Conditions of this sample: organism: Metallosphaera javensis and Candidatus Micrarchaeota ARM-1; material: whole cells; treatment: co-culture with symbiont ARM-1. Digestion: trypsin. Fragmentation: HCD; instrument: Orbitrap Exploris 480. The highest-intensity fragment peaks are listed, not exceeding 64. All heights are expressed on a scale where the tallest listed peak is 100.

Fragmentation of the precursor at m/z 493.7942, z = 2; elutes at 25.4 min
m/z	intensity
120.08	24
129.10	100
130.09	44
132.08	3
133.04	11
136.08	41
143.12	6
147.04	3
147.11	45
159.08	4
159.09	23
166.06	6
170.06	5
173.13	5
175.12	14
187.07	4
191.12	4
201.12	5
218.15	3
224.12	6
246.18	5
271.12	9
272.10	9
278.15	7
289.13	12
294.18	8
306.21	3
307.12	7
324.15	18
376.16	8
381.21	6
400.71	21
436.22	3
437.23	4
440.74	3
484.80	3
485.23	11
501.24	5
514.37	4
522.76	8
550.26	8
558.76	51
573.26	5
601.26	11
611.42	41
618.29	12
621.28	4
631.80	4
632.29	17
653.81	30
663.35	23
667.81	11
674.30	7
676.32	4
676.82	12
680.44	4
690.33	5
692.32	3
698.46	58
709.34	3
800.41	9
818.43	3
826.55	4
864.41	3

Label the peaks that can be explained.
a1 (133.04), y1 (175.12), b2-H2O (271.12), b2-NH3 (272.10), b2 (289.13), y5++ (306.21), b3 (376.16), y4 (514.37), y5 (611.42), y6-H2O (680.44), y6 (698.46), y7 (826.55)

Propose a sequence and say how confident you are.
C(cam)KSPLILR
ID confidence: 99%

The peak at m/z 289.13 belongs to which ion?
m/z 289.13 = b2; the first 2 residues (CK), charge 1+.